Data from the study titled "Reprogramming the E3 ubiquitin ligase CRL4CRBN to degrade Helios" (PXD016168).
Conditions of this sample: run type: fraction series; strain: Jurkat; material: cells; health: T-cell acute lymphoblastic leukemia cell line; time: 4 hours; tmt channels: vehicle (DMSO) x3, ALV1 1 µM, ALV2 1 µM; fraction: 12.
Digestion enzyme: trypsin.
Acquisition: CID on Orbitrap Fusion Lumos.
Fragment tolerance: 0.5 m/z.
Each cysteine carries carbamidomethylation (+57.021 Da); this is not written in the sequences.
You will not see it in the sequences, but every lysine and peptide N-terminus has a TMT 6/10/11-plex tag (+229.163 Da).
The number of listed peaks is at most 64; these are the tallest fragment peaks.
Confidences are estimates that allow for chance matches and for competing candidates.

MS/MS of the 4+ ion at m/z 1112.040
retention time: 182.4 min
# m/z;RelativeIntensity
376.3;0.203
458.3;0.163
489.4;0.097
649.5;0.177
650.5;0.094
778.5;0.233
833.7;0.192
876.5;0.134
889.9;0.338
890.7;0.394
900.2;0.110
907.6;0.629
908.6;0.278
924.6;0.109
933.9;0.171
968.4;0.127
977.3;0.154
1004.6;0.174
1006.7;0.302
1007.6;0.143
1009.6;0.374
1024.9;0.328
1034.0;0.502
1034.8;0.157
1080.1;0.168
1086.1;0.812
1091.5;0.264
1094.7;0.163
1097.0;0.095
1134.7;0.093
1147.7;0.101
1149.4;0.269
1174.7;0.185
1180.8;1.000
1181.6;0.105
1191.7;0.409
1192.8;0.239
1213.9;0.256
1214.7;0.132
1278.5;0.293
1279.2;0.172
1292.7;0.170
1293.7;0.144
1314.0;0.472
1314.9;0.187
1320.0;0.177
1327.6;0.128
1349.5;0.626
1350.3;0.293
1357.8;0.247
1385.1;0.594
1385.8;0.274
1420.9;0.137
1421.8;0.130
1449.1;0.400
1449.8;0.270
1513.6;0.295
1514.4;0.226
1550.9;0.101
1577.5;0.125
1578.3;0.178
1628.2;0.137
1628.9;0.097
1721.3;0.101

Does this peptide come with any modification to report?
No, there is none to report.

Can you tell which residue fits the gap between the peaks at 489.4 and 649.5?
The match is cysteine (C) with carbamidomethylation: gap 160.1, residue mass 160.0.

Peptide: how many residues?
It has 35 residues.

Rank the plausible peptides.
LDPQLQLHCSDEISSLCAEEAAAQEQTGQVEECLK
Assignment confidence: secure, 99%
Not ruled out: none

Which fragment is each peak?
m/z 376.3: y1
m/z 489.4: y2
m/z 649.5: y3
m/z 778.5: y4
m/z 907.6: y5
m/z 1006.7: y6
m/z 1134.7: y7
m/z 1191.7: y8
m/z 1292.7: y9
m/z 1420.9: y10
m/z 458.3: b2
m/z 924.6: b6
m/z 833.7: b12 2+
m/z 889.9: b13 2+
m/z 933.9: b14 2+
m/z 977.3: b15 2+
m/z 1034.0: b16 2+
m/z 1149.4: b18 2+
m/z 1213.9: b19 2+
m/z 1278.5: b20 2+
m/z 1314.0: b21 2+
m/z 1349.5: b22 2+
m/z 1385.1: b23 2+
m/z 1449.1: b24 2+
m/z 1513.6: b25 2+
m/z 1577.5: b26 2+
m/z 1628.2: b27 2+
m/z 650.5: y3 isotope
m/z 908.6: y5 isotope
m/z 1007.6: y6 isotope
m/z 1192.8: y8 isotope
m/z 1293.7: y9 isotope

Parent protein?
Golgi apparatus protein 1 (GLG1, Q92896), residues 1001 to 1035.